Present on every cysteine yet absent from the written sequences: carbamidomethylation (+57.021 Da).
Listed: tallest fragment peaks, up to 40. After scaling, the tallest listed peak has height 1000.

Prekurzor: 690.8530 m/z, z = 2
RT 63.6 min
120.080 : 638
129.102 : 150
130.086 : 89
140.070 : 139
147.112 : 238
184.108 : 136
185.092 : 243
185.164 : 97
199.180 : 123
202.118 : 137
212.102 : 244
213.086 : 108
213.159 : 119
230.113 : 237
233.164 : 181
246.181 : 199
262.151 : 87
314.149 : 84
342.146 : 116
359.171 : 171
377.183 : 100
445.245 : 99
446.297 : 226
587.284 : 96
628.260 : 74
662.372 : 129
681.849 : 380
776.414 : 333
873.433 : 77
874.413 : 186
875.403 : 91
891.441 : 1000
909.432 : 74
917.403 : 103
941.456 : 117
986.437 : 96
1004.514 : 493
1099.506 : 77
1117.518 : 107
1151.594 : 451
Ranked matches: {"QTFIDNTDSIVK": 0.99}
Mods: none; Molecular formula: C60H97N15O22; Calculated mass: 1379.6933 Da; Precursor mass error: -1.3 ppm; Matched intensity: 72%; Bonds covered: 8 of 11; Protein: Ras GTPase-activating-like protein IQGAP2 (IQGAP2, Q13576); Location: 715-726; Measured neutral mass: 1379.691 Da; Stretches of unproven order: Q1-T2, T7-D8, S9-I10
Labelled peaks:
120.080 : 638 "F immonium"
129.102 : 150 "y1-18"
130.086 : 89 "y1-17"
140.070 : 139 "n/a"
147.112 : 238 "y1"
184.108 : 136 "n/a"
185.092 : 243 "n/a"
185.164 : 97 "internal-IV-28"
199.180 : 123 "n/a"
202.118 : 137 "a2"
212.102 : 244 "b2-18"
213.086 : 108 "b2-17"
213.159 : 119 "internal-IV"
230.113 : 237 "b2"
233.164 : 181 "n/a"
246.181 : 199 "y2"
262.151 : 87 "n/a"
314.149 : 84 "n/a"
342.146 : 116 "n/a"
359.171 : 171 "b3-18"
377.183 : 100 "b3"
445.245 : 99 "n/a"
446.297 : 226 "y4"
587.284 : 96 "b5-18"
628.260 : 74 "n/a"
662.372 : 129 "y6"
681.849 : 380 "precursor-18^2"
776.414 : 333 "y7"
873.433 : 77 "y8-18"
874.413 : 186 "y8-17"
875.403 : 91 "n/a"
891.441 : 1000 "y8"
909.432 : 74 "n/a"
917.403 : 103 "b8-18"
941.456 : 117 "n/a"
986.437 : 96 "n/a"
1004.514 : 493 "n/a"
1099.506 : 77 "n/a"
1117.518 : 107 "b10-18"
1151.594 : 451 "y10"

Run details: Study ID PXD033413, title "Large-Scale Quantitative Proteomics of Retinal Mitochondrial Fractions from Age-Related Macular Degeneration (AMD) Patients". The biological material was derived from Homo sapiens. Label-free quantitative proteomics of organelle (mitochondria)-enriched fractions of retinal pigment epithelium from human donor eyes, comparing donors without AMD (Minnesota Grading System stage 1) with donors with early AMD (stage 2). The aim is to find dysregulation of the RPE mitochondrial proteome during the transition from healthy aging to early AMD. Experimental condition: material: retinal pigment epithelium, organelle-enriched fraction; clinical group: no AMD (Minnesota Grading System stage 1). Enzyme: trypsin. Tandem mass spectra were obtained on Orbitrap Fusion Lumos.